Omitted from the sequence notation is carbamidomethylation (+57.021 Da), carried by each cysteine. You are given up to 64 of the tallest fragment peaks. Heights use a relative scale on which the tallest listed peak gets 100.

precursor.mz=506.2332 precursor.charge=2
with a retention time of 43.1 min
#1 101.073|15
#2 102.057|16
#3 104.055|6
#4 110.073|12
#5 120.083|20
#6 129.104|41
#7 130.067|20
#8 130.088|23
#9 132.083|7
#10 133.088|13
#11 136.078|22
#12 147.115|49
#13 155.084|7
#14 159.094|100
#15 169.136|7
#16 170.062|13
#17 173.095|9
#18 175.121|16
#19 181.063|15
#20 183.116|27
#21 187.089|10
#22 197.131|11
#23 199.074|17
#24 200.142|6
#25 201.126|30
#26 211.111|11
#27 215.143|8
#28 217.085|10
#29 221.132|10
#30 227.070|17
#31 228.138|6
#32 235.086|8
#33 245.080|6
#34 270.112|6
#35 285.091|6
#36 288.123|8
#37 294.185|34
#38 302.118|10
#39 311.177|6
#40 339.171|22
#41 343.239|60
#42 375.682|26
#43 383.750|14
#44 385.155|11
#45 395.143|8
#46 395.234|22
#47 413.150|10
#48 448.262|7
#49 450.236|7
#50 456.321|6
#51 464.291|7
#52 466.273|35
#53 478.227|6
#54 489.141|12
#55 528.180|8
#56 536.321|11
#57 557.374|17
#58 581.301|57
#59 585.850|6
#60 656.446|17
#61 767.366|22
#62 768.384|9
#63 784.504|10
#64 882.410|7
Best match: EDWDATFK
Posterior probability: 0.99
Next best: none in contention
PTMs: none | Molecular formula: C46H62N10O16 | Error: +17.1 ppm | Share of listed intensity explained: 49% | Cleavages seen: 7 of 7 | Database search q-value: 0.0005 | Organism: Carnobacterium divergens | Measured neutral mass: 1010.452 Da
Assigned peaks: a1 = 102.057, imm F = 120.083, y1-H2O = 129.104, y1-NH3 = 130.088, y1 = 147.115, AT-H2O internal = 155.084, imm W = 159.094, AT internal = 173.095, a2 = 217.085, b2-H2O = 227.070, b2 = 245.080, DAT-H2O internal = 270.112, DAT internal = 288.123, y2 = 294.185, DW internal = 302.118, y6-NH3^2 = 375.682, y3 = 395.234, b3-H2O = 413.150, y4-H2O = 448.262, y4 = 466.273, b4-H2O = 528.180, y5 = 581.301, y7 = 882.410

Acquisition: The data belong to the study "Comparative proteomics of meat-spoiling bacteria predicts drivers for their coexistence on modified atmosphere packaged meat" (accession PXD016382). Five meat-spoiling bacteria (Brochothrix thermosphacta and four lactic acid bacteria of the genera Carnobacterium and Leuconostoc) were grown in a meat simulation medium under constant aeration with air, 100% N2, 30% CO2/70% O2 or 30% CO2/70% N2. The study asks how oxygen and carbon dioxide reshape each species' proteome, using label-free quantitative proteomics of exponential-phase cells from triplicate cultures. Conditions of this sample: material: bacterial cells; medium: meat simulation medium; time: exponential growth phase. Cleaved with trypsin. Which instrument and fragmentation? Q Exactive HF-X and HCD.